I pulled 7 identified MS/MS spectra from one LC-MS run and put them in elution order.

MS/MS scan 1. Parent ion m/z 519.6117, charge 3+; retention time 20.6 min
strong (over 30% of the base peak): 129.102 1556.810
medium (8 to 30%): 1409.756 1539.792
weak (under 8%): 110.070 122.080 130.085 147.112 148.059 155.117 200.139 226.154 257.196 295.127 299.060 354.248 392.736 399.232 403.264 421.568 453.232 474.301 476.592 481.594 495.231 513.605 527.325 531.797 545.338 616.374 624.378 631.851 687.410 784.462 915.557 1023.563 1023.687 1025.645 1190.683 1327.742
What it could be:
#1 GGDHKPQGKKTKFE: high
Matched intensity: 60%
Organism: Bos taurus
Peak assignments: 148.059 [y1], 295.127 [y2], 531.797 [y9^2], 1190.683 [y10], 1327.742 [y11], 481.594 [y12^3], 495.231 [b5], 453.232 [b9^2], 631.851 [b12^2], 1409.756 [b13], 513.605 [precursor-H2O^3], 1556.810 [precursor], 110.070 [H immonium]

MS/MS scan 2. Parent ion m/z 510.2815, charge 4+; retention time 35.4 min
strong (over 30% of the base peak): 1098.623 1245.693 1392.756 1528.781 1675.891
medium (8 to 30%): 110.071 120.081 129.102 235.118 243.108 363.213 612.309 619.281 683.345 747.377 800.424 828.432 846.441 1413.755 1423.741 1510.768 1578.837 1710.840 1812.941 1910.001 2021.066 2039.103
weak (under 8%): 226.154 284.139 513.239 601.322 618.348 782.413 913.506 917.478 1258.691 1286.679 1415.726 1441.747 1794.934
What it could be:
#1 KPHPWFFGKIPRAKAEE: very high
Matched intensity: 51%
Organism: Bos taurus
Peak assignments: 800.424 [y7], 913.506 [y8], 1098.623 [y10], 1245.693 [y11], 1392.756 [y12], 1578.837 [y13], 1675.891 [y14], 1812.941 [y15], 1910.001 [y16], 226.154 [b2], 363.213 [b3], 782.413 [y7-H2O], 1794.934 [y15-H2O], 235.118 [internal PH], 284.139 [internal PW], 110.071 [H immonium], 120.081 [F immonium]

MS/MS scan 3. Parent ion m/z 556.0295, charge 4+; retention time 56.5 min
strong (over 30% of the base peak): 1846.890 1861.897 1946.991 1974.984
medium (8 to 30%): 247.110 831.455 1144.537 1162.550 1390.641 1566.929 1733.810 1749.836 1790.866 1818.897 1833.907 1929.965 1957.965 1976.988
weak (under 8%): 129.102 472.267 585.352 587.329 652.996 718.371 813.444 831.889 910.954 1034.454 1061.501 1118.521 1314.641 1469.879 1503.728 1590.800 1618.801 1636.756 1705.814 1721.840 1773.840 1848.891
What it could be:
#1 KPMSQMRMATPMLMRALPM: high
Matched intensity: 73%
Peak assignments: 247.110 [y2], 587.329 [y5], 718.371 [y6], 831.455 [y7], 1061.501 [b9], 1162.550 [b10], 1390.641 [b12], 1503.728 [b13], 1790.866 [b15], 1861.897 [b16], 1974.984 [b17], 1846.890 [y16-H2O], 1144.537 [b10-H2O], 1773.840 [b15-NH3], 1957.965 [b17-NH3], 1833.907 [a16], 1946.991 [a17], 472.267 [internal LMRA]

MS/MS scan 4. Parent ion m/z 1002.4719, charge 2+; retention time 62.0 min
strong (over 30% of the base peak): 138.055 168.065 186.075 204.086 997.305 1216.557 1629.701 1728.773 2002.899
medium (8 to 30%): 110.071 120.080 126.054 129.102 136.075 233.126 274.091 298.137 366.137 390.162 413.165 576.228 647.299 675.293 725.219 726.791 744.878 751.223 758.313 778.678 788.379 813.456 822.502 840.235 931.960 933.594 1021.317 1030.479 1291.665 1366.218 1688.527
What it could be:
#1 YPEADVIWTSSDHQVLSG: high
Matched intensity: 35%
Organism: Bos taurus
Peak assignments: 1030.479 [y10], 1216.557 [y11], 390.162 [b3], 576.228 [b5], 675.293 [b6], 788.379 [b7], 1629.701 [b14], 1728.773 [b15], 233.126 [a2], 647.299 [a6], 298.137 [internal PEA], 413.165 [internal PEAD], 110.071 [H immonium], 136.075 [Y immonium]

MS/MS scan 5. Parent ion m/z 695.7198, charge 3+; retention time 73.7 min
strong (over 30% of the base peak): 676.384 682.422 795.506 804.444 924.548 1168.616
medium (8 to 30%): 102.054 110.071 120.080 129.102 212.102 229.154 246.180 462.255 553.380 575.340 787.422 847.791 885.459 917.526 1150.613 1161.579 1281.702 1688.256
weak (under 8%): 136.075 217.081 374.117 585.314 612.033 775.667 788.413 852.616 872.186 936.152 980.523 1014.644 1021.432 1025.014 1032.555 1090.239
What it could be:
#1 VARILELEEDIQTISEKV: very high
Matched intensity: 72%
Organism: Bos taurus
Peak assignments: 246.180 [y2], 462.255 [y4], 575.340 [y5], 676.384 [y6], 804.444 [y7], 917.526 [y8], 1032.555 [y9], 553.380 [b5], 682.422 [b6], 795.506 [b7], 924.548 [b8], 1168.616 [b10], 1281.702 [b11], 229.154 [y2-NH3], 787.422 [y7-NH3], 1150.613 [b10-H2O], 217.081 [internal SE], 374.117 [internal EED], 102.054 [E immonium]

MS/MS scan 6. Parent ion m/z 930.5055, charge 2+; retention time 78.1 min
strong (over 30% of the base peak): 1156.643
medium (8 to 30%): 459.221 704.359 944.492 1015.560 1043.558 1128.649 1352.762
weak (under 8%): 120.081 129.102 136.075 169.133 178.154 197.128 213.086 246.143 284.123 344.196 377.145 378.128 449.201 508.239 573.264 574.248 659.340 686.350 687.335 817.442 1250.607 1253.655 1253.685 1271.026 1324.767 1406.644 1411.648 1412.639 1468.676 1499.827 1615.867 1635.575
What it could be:
#1 YPRISVNNVLPVFDNL: high
Matched intensity: 85%
Peak assignments: 246.143 [y2], 508.239 [y4], 704.359 [y6], 817.442 [y7], 944.492 [b8], 1043.558 [b9], 1156.643 [b10], 1253.685 [b11], 1352.762 [b12], 1499.827 [b13], 686.350 [y6-H2O], 687.335 [y6-NH3], 1015.560 [a9], 1128.649 [a10], 1324.767 [a12], 169.133 [internal PV-CO], 197.128 [internal PV], 344.196 [internal PVF], 377.145 [internal FDN], 459.221 [internal PVFD], 573.264 [internal PVFDN], 120.081 [F immonium], 136.075 [Y immonium]

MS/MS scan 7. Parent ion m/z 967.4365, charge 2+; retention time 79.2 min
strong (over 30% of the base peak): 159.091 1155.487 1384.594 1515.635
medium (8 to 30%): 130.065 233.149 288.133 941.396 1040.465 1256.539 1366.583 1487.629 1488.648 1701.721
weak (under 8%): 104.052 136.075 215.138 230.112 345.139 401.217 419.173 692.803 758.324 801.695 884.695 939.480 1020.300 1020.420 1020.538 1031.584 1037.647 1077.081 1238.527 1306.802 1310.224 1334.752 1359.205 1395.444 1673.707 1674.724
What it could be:
#1 DDLYRYDVDTQMWTI: very high
Matched intensity: 79%
Organism: Bos taurus
Peak assignments: 233.149 [y2], 941.396 [b7], 1040.465 [b8], 1155.487 [b9], 1256.539 [b10], 1384.594 [b11], 692.803 [b11^2], 1515.635 [b12], 758.324 [b12^2], 1701.721 [b13], 215.138 [y2-H2O], 401.217 [y3-H2O], 1238.527 [b10-H2O], 1366.583 [b11-H2O], 230.112 [internal TQ], 288.133 [internal WT], 345.139 [internal DTQ], 419.173 [internal MWT], 104.052 [M immonium], 136.075 [Y immonium], 159.091 [W immonium]

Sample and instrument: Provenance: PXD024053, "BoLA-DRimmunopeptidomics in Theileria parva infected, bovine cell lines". Taxonomy: Bos taurus. Cell lysis, BoLA-I depletion then BoLA-DR immunoaffinity capture (ILA-21), acid elution, RP-HPLC fractionation with odd/even pooling; nanoLC-MS/MS on PepMap C18, HCD top20 on Orbitrap Fusion Lumos or Q Exactive HF-X. Measurement was carried out with no protease digestion.